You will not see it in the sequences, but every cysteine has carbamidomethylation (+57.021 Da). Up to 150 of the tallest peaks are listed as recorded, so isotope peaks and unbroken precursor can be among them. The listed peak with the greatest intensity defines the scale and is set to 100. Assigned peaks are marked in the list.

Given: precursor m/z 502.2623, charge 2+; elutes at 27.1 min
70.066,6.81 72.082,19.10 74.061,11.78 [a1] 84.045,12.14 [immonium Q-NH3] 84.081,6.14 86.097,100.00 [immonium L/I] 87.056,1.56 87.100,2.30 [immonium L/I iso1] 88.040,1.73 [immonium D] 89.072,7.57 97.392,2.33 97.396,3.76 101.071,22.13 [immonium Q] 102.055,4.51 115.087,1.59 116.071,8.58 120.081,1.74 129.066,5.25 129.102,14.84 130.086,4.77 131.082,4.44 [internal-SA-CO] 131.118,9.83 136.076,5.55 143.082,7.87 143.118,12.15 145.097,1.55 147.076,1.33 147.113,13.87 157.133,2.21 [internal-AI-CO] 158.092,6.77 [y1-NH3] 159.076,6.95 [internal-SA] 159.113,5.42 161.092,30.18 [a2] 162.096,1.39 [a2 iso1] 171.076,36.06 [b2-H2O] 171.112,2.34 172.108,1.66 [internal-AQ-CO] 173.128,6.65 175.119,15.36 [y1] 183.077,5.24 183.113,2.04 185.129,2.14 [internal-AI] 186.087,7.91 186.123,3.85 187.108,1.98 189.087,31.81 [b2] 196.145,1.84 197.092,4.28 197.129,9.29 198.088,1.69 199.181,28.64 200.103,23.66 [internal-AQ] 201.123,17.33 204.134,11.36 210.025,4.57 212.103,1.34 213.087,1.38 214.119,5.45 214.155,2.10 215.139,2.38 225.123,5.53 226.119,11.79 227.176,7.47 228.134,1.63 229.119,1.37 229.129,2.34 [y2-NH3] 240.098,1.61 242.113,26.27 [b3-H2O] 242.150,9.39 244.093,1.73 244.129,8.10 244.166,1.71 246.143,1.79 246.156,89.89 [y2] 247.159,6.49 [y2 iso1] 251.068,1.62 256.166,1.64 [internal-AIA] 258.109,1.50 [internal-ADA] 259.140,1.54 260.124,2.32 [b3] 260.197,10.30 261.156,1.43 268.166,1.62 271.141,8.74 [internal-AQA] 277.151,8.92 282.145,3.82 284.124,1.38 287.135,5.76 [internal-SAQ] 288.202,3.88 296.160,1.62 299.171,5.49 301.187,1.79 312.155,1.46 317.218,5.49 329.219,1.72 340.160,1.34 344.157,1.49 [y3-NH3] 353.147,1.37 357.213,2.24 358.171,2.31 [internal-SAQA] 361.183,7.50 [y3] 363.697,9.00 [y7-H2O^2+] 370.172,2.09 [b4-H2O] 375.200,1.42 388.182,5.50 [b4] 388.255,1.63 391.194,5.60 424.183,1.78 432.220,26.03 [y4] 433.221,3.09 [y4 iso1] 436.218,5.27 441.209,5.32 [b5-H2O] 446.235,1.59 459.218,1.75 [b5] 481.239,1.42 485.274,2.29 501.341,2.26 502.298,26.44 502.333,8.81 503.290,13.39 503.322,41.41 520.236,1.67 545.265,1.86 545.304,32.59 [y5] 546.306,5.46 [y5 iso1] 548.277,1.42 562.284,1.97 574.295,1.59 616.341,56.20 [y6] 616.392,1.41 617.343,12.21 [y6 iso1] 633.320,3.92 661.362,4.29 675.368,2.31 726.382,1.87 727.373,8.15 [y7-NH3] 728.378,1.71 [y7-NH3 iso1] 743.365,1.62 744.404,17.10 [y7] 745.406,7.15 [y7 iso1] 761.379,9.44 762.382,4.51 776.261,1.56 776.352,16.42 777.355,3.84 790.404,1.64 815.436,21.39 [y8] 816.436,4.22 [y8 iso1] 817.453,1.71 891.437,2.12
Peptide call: TSAQAIADAR
Assignment confidence: very high
PTMs: none
Molecular formula: C40H70N14O16
Mass error: +0.6 ppm
Backbone bonds with an ion: 8 of 9
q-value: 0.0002
Source protein: dihydropyrimidinase (PLOB_00011755, A0ABN8QWR3)
Protein positions: 230-239
Precursor neutral mass: 1002.510 Da
Residues whose order the peaks leave open: T1-S2

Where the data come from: The sample originates from Porites lobata. Sample conditions: material: coral fragment; extract: host S9 post-mitochondrial protein fraction, tryptic digest. Peptides were generated by digestion with trypsin. MS instrument: Q Exactive | fragmentation: HCD.